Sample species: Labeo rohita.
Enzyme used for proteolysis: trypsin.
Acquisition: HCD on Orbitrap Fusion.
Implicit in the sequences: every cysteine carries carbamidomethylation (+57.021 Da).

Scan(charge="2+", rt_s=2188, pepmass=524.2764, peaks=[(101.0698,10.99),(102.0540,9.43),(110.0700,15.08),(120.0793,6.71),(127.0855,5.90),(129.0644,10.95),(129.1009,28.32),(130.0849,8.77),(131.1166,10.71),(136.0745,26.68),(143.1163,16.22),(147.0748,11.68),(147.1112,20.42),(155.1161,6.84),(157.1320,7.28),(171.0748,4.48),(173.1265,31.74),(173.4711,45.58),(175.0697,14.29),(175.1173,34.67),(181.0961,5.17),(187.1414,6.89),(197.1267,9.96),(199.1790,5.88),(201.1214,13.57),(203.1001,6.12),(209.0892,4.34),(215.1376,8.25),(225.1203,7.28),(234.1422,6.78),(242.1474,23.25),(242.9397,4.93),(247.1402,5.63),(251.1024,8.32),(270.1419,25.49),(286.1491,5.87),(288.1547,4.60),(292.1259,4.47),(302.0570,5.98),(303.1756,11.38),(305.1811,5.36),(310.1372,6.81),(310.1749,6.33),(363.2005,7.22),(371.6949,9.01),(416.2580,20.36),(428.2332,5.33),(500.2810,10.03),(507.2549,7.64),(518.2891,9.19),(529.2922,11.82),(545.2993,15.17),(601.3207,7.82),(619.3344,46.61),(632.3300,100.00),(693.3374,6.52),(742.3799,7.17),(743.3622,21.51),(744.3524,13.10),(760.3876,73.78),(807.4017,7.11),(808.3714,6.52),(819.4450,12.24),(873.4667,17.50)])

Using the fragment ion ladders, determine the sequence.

Precursor m/z 524.2764, charge 2+, neutral mass 1046.538 Da.

Here is the y series, read from the C-terminus and starting from water plus a proton (19.018):
y1 175.1173: +156.0995 = R
y2 303.1756: +128.0583 = Q
y3 416.2580: +113.0824 = L/I
y4 545.2993: +129.0413 = E
y5 632.3300: +87.0307 = S
y6 760.3876: +128.0576 = Q
y7 873.4667: +113.0791 = L/I
Subtract the last y ion from the whole peptide (MH+): 174.08 = a mass that would fit S + S

b ions in order from the N-terminus, measured from a proton (1.007):
b2 175.0697: +174.0624 = a mass that would fit S + S
b3 288.1547: +113.0850 = L/I

Together the steps give [gap 174.0624]LQSELQR, with each open stretch written as its mass. Read L as L or I.

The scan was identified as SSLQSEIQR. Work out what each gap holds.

Gap 174.0624 -> SS (174.064)
The peptide's calculated mass is 1046.536 Da.

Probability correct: 99%
Marked peaks: 632.3300 [y5+] | 760.3876 [y6+] | 175.1173 [y1+] | 173.1265 [SL-CO internal] | 270.1419 [b3-H2O+] | 242.1474 [LQ internal] | 743.3622 [y6-NH3+] | 416.2580 [y3+] | 873.4667 [y7+] | 545.2993 [y4+] | 175.0697 [b2+] | 201.1214 [SL internal] | 147.0748 [a2+] | 303.1756 [y2+] | 101.0698 [imm Q] | 102.0540 [imm E] | 371.6949 [y6-H2O++] | 742.3799 [y6-H2O+] | 286.1491 [y2-NH3+] | 428.2332 [y7-H2O++] | 288.1547 [b3+]